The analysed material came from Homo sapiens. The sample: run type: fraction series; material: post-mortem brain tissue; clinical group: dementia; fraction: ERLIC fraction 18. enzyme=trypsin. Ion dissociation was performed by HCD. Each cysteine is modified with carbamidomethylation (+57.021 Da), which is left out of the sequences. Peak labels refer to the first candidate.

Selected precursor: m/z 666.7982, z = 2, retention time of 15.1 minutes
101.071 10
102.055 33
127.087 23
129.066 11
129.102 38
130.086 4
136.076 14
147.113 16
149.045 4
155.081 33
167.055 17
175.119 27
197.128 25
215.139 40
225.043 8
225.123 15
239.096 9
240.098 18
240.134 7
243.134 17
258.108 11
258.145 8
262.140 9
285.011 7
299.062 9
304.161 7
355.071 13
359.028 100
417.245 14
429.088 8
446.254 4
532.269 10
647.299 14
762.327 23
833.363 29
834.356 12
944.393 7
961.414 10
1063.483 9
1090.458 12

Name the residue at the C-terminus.
R (arginine).

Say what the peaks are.
175.119 [y1], 304.161 [y2], 417.245 [y3], 532.269 [y4], 647.299 [y5], 762.327 [y6], 833.363 [y7], 961.414 [y8], 1090.458 [y9], 243.134 [b2], 944.393 [y8-NH3], 225.123 [b2-H2O], 102.055 [a1], 215.139 [a2], 101.071 [immonium Q]

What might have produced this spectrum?
1. ELEQAN[+0.9840]DDLER [confident, 99%]

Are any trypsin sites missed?
No.

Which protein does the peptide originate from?
Nuclear distribution protein nudE homolog 1 (NDE1, Q9NXR1), residues 116 to 126 (other genes whose proteins hold it: 1).

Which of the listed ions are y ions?
y1, y2, y3, y4, y5, y6, y7, y8 and y9.